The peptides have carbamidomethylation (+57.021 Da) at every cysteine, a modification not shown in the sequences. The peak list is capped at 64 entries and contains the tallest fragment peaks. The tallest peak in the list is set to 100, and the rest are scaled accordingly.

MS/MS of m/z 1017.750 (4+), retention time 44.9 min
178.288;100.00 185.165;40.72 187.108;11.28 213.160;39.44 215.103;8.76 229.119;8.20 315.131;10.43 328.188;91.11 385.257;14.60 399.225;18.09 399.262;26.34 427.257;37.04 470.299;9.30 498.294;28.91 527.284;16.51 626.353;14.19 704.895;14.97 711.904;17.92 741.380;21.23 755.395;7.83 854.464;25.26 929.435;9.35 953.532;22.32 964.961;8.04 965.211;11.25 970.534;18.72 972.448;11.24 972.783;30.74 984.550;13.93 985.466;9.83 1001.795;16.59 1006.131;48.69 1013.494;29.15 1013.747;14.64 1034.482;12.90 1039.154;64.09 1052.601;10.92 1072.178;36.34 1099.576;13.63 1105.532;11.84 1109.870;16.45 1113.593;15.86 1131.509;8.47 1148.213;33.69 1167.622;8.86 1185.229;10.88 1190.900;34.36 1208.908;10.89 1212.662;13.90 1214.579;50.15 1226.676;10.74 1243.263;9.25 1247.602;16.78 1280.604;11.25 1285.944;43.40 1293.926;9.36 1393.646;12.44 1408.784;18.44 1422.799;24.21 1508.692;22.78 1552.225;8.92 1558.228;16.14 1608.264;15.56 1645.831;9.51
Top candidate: no confident match

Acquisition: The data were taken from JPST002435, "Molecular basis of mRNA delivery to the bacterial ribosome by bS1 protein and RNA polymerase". Species of origin: Escherichia coli. Sample conditions: fraction: peptide SEC fraction 5. Proteolysis was carried out with trypsin. Fragmentation by HCD; spectra measured on Orbitrap Fusion Lumos.